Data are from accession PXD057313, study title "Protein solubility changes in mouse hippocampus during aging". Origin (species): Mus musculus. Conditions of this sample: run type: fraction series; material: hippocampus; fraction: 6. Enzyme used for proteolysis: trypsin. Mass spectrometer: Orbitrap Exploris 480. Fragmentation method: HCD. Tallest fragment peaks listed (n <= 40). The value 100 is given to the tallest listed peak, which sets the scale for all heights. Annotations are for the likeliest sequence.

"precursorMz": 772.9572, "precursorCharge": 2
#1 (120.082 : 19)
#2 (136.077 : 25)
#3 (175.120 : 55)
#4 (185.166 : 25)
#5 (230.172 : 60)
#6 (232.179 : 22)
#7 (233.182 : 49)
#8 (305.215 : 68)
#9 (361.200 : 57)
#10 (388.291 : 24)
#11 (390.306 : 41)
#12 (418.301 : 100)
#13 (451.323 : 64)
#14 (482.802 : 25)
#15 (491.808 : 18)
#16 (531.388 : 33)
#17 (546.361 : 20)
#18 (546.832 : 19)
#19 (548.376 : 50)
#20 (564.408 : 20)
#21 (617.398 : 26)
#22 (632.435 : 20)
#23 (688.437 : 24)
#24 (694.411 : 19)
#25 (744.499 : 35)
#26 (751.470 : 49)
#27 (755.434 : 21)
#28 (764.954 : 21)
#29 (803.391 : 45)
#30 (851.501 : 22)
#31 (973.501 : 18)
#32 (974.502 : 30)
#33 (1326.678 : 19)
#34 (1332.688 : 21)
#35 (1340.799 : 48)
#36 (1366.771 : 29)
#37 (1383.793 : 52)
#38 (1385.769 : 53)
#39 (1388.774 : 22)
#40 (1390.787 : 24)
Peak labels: y1+ +K(tmtpro) = 451.323; y4+ +AGD = 694.411; b1+ +(tmtpro)-L = 418.301; b2+ +Q = 546.361; b3+ +A = 617.398; b4+ +A = 688.437; b5+ +Y = 851.501; a1+ = 390.306; Imm-Y = 136.077; tag ion = 305.215
Possible sequences:
1) (tmtpro)-LQAAYAGDK(tmtpro) | 99%
Mods: a TMTpro tag on the N-terminus and a TMTpro tag on K9
Calculated monoisotopic mass: 1543.8855 Da
Matched intensity: 29%
Taxon: Mus musculus